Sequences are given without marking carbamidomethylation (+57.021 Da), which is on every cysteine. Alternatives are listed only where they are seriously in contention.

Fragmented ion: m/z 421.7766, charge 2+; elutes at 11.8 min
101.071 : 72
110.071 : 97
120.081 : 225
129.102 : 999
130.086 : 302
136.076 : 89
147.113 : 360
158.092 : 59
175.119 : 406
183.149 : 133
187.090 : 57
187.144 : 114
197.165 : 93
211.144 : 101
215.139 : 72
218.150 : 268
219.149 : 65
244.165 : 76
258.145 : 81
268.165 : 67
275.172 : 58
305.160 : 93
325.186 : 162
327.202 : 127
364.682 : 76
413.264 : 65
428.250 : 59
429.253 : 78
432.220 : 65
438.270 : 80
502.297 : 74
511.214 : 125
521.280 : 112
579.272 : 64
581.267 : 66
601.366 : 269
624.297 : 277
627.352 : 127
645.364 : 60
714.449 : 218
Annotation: imm Q at 101.071, y1-H2O at 129.102, y1-NH3 at 130.086, y1 at 147.113, b4-H2O++ at 219.149, y2-NH3 at 258.145, y2 at 275.172, int IVN at 327.202, parent-NH3++ at 413.264, b4-NH3 at 438.270, y4 at 502.297, y5 at 601.366, y6 at 714.449
Assignment: KIVNLQK
Reliability: 90%
Formula: C38H71N11O10 | Calculated mass: 841.5385 Da | Mass error: +0.1 ppm | Explained intensity: 46% | Cleavages seen: 5 of 6 | Observed mass: 841.539 Da | Stretches of unproven order: N4-L5

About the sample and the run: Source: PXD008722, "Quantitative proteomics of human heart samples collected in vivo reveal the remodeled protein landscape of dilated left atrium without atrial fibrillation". Origin (species): Homo sapiens. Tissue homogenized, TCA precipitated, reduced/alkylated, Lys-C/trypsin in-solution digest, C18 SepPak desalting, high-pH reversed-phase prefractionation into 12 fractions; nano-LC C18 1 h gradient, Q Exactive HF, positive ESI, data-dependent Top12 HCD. Experimental condition: material: right atrium biopsy; clinical group: mitral valve regurgitation; fraction: 11. Protease: trypsin. Fragmentation was carried out by HCD.